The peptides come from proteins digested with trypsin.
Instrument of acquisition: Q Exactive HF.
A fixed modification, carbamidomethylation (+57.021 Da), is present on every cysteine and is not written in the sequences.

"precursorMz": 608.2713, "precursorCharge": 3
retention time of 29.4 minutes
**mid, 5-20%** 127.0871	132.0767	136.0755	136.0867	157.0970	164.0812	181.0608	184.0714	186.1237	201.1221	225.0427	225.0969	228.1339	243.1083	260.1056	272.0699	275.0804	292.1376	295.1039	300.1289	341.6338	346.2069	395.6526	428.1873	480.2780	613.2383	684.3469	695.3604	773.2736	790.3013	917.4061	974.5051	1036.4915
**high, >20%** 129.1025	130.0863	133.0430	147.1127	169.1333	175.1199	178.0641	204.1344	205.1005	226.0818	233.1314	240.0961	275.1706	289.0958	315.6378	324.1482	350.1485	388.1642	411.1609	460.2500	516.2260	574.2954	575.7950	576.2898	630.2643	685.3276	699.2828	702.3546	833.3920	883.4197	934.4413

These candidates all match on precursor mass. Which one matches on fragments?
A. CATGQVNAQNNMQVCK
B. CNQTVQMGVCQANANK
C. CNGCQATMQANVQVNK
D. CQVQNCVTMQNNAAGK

CQVQNCVTMQNNAAGK, candidate D.

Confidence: confident
What each peak is: y1-H2O at 129.1025, y1-NH3 at 130.0863, a1 at 133.0430, y1 at 147.1127, y2-H2O at 186.1237, int VT at 201.1221, y2 at 204.1344, int QV at 228.1339, int QN at 243.1083, int CV at 260.1056, b2-NH3 at 272.0699, int NC at 275.0804, y3 at 275.1706, b2 at 289.0958, int NNA at 300.1289, y4 at 346.2069, b3 at 388.1642, int QNNA at 428.1873, y5 at 460.2500, b4 at 516.2260, y6 at 574.2954, b5-NH3 at 613.2383, b5 at 630.2643, y7-NH3 at 685.3276, y7 at 702.3546, b6-NH3 at 773.2736, b6 at 790.3013, y8 at 833.3920, y9-NH3 at 917.4061, y9 at 934.4413